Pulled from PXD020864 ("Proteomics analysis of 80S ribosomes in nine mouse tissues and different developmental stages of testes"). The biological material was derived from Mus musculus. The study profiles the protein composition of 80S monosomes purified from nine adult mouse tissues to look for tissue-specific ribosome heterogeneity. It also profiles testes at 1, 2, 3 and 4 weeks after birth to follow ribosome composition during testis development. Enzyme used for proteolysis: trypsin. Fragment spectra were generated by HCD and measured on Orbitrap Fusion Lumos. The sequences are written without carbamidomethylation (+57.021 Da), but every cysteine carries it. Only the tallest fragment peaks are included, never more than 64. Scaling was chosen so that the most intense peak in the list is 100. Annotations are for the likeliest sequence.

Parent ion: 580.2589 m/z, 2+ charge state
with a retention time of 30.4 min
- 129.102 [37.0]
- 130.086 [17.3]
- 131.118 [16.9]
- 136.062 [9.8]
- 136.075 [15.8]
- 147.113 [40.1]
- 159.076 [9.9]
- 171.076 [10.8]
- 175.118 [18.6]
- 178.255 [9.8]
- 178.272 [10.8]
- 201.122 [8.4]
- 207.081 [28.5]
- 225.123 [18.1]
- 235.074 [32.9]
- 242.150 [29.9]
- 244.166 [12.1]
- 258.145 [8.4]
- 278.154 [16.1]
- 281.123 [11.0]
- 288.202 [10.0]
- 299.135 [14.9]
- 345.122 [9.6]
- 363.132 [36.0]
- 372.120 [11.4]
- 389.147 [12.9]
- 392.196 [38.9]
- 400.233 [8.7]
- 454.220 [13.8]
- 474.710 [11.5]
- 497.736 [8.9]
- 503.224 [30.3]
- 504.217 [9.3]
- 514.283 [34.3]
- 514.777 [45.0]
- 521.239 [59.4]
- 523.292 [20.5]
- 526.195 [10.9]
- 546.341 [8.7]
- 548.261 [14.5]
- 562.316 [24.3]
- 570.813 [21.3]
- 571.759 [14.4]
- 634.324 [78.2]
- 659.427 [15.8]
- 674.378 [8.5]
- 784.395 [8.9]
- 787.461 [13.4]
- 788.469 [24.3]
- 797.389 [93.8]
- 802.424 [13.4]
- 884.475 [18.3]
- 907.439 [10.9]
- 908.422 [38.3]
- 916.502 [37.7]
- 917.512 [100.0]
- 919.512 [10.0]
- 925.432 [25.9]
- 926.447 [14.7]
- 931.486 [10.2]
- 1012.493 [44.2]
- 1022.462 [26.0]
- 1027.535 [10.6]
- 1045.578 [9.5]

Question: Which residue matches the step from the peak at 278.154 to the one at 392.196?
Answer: Observed 114.042, residue mass 114.043, matched to asparagine (N).

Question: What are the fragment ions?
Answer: 147.113 is y1 +K, 278.154 is y2 +M, 392.196 is y3 +N, 521.239 is y4 +E, 634.324 is y5 +L, 797.389 is y6 +Y, 235.074 is b2 +M[+15.9949]S, 363.132 is b3 +Q, 526.195 is b4 +Y, 129.102 is y1-H2O, 130.086 is y1-NH3, 503.224 is y4-H2O, 504.217 is y4-NH3, 907.439 is y7-H2O, 908.422 is y7-NH3, 454.220 is y7-H2O 2+, 497.736 is y8-H2O 2+, 171.076 is b2-CH4SO, 299.135 is b3-CH4SO, 345.122 is b3-H2O, 207.081 is a2, 548.261 is parent-CH4SO 2+, 136.075 is immonium Y

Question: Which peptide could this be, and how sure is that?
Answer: M[+15.9949]SQYLENMK (prob. 99%)